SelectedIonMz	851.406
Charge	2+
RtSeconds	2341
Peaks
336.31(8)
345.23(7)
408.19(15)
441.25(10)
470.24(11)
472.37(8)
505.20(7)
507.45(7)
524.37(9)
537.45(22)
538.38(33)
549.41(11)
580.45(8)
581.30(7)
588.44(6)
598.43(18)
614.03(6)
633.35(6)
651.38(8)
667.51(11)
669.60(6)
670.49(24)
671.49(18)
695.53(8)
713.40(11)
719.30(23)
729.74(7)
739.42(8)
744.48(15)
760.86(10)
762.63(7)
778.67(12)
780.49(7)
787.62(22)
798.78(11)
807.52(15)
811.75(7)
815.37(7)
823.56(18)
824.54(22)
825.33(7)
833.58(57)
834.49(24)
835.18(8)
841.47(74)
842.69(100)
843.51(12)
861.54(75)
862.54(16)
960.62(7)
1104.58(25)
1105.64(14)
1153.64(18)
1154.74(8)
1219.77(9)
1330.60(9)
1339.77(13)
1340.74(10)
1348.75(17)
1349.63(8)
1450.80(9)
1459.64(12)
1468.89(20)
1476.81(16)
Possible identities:
1. KPQEN[Deamidated]GSVPTNWESK (confident)
Modifications: deamidation on N5
Theoretical neutral mass: 1700.8006 Da
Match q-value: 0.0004
Source protein: Trehalose-6-phosphate hydrolase (treA, P39795)
Protein positions: 133-147
Measured neutral mass: 1700.797 Da
Residues the ladder does not order: P9-N11, S14-K15
Fragment matches:
| m/z | ion |
|---|---|
| 336.31 | b3-H2O |
| 345.23 | y3-H2O |
| 524.37 | y9 2+ |
| 549.41 | y4 |
| 580.45 | b5-H2O |
| 598.43 | b5 |
| 670.49 | b12 2+ |
| 778.67 | b14 2+ or y14-H2O 2+ |
| 787.62 | y14 2+ |
| 823.56 | b8-H2O |
| 824.54 | b8-NH3 |
| 841.47 | b8 |
| 842.69 | precursor-H2O 2+ |
| 861.54 | y7 |
| 862.54 | y7 13C |
| 960.62 | y8 |
| 1104.58 | y10 |
| 1105.64 | y10 13C |
| 1153.64 | b11 |
| 1154.74 | b11 13C |
| 1219.77 | y11 |
| 1339.77 | b12 |
| 1340.74 | b12 13C |
| 1348.75 | y12 |
| 1349.63 | y12 13C |
| 1450.80 | b13-H2O |
| 1468.89 | b13 |
| 1476.81 | y13 |

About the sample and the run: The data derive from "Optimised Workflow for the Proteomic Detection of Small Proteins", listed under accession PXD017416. Source organism: Bacillus subtilis subsp. subtilis str. 168. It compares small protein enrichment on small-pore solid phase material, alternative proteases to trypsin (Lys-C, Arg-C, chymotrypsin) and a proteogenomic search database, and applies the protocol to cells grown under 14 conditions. Sample conditions: strain: 168 trp+; material: cells; extract: trypsin digest; method: LTQ Orbitrap Elite, CID. Digestion was done with trypsin. Spectra were acquired by CID fragmentation. MS2 resolution: low (0.5 m/z tolerance).